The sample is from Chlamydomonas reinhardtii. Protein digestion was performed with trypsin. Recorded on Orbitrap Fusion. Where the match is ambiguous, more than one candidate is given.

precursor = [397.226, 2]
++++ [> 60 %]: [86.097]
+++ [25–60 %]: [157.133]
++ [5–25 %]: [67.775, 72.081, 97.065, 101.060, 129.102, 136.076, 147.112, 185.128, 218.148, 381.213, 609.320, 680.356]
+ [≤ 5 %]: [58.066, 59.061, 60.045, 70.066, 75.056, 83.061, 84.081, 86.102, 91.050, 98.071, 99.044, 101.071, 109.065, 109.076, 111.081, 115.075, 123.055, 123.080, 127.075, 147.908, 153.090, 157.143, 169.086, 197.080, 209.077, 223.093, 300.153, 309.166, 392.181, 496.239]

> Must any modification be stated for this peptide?
No modifications to list.

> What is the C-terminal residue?
Residue: lysine (K).

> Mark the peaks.
84.08 = imm(K-17); 86.10 = imm(L/I); 129.10 = y1-18; 136.08 = imm(Y); 147.11 = y1; 157.13 = a2; 185.13 = b2; 218.15 = y2; 300.15 = internal ALD; 381.21 = y3; 392.18 = internal LDY; 496.24 = y4; 609.32 = y5; 680.36 = y6

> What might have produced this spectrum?
* LALDYAK, 99%

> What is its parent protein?
DEK-C domain-containing protein (CHLRE_12g513150v5, A8JH97), residues 368 to 374.

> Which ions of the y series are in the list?
y1, y2, y3, y4, y5 and y6.